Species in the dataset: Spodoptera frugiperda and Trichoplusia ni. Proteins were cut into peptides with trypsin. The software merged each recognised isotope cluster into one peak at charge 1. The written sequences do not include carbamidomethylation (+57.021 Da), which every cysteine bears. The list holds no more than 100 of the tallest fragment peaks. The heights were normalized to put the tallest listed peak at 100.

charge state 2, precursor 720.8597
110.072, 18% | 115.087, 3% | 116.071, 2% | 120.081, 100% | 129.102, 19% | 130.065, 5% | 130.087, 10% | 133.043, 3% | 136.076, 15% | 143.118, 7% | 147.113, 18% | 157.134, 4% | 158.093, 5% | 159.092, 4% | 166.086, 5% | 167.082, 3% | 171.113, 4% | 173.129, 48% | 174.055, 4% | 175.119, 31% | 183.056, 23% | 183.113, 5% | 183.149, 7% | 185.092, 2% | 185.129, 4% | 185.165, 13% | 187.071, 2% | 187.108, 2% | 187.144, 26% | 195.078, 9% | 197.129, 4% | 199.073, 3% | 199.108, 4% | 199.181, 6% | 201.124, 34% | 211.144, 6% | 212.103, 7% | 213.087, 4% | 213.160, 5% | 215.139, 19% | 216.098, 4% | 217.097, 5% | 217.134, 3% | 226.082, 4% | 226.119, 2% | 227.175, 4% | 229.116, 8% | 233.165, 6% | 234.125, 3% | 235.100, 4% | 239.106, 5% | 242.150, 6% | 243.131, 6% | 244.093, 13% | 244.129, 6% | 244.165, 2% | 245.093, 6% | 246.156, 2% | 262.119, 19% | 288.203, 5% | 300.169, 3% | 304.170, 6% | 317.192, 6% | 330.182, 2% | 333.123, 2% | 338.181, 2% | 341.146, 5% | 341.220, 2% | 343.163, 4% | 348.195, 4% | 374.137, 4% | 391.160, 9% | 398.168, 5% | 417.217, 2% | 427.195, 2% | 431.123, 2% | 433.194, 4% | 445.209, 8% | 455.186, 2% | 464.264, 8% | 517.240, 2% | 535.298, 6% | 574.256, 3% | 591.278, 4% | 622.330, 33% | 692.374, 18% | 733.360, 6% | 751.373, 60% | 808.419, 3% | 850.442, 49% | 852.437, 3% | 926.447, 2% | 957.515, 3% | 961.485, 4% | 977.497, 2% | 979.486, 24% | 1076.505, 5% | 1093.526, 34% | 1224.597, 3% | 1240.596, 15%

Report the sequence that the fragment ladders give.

Precursor at m/z 720.8597 and 2+, hence neutral mass 1439.705 Da.

For the y series, read from the C-terminus and start from water plus a proton (19.018):
y1 175.119: +156.101 = R
y2 246.156: +71.037 = A
y3 317.192: +71.036 = A
y4 464.264: +147.072 = F
y5 535.298: +71.034 = A
y6 622.330: +87.032 = S
y7 751.373: +129.043 = E
y8 850.442: +99.069 = V
y9 979.486: +129.044 = E
y10 1093.526: +114.040 = N
y11 1240.596: +147.070 = F
Gap between the last y ion and the whole peptide (MH+): 200.12 = a mass that would fit L/I + S, or T + V

In the b series, reading runs from the N-terminus and begins at a proton (1.007):
b2 201.124: +200.117 = a mass that would fit L/I + S, or T + V
b3 348.195: +147.071 = F
b5 591.278: +243.083 = a mass that would fit D + Q, or E + N, or G + W

Together the steps give (200.117 Da)FNEVESAFAAR, with each open stretch written as its mass.

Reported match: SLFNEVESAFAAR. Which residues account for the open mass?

Gap 200.117 -> SL (200.116)
Whole peptide: calculated 1439.704 Da, measured 1439.705.

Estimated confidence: 0.99
Peak annotations:
120.08 imm F
158.09 y1-NH3
173.13 a2
175.12 y1
183.11 b2-H2O
201.12 b2
216.10 internal NE-CO
226.08 internal NE-H2O
229.12 internal EV
234.13 internal FN-CO
244.09 internal NE
246.16 y2
262.12 internal FN
300.17 y3-NH3
317.19 y3
330.18 b3-H2O
343.16 internal NEV
348.20 b3
391.16 internal FNE
445.21 b4-NH3
464.26 y4
535.30 y5
574.26 b5-NH3
591.28 b5
622.33 y6
733.36 y7-H2O
751.37 y7
850.44 y8
979.49 y9
1076.51 y10-NH3
1093.53 y10
1240.60 y11